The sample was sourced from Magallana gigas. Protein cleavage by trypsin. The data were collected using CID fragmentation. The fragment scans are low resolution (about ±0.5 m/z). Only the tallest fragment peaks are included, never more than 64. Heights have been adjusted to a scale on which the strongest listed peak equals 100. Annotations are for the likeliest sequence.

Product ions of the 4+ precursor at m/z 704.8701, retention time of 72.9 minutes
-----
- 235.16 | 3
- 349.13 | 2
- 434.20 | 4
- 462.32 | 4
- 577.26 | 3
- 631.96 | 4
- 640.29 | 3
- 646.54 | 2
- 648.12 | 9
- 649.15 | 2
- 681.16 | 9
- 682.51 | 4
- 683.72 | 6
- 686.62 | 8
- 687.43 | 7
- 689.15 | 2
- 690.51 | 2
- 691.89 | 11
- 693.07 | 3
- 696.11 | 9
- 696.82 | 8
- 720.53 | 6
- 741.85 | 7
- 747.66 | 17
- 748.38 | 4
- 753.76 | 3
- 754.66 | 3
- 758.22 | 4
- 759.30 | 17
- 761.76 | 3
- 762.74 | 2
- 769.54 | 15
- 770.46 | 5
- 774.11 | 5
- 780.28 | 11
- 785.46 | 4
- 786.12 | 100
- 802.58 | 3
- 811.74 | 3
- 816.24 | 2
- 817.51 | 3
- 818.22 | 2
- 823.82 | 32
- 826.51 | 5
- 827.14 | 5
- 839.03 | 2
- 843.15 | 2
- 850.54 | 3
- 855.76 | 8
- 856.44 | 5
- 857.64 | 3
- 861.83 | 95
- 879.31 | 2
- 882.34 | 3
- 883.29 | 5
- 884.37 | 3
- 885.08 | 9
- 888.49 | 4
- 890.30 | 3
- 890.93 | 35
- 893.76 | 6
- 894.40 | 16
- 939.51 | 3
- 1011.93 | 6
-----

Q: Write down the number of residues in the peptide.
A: 25 amino acid residues.

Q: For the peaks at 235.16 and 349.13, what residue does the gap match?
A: The residue matching the gap of 113.97 is asparagine (N), residue mass 114.04.

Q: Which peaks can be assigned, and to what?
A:
682.51,y6
648.12,y12(2+)
826.51,y15(2+) +NNE
681.16,y18(3+) +FKI
747.66,y20(3+) +EA
786.12,y21(3+) +D
823.82,y22(3+) +I
861.83,y23(3+) +N
235.16,b2 +FS
349.13,b3 +N
462.32,b4 +I
759.30,b7-H2O
769.54,y7 or y14(2+)
890.93,b24(3+) or y24(3+)

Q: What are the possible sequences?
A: FSNIDEAFKINNEVKQGLSSSLFTK
P(correct): 0.99

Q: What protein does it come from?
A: aldehyde dehydrogenase (NAD(+)) (A0A8W8HYG4), residues 437 to 461 (shared; other genes: 5).

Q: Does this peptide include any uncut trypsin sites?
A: 2 missed: after K9 and K15.

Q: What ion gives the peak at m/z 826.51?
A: m/z 826.51 is identified as y15(2+), representing the last 15 residues (NNEVKQGLSSSLFTK), charge 2+.

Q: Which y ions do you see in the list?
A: y6, y12, y15, y18, y20, y21, y22 and y23.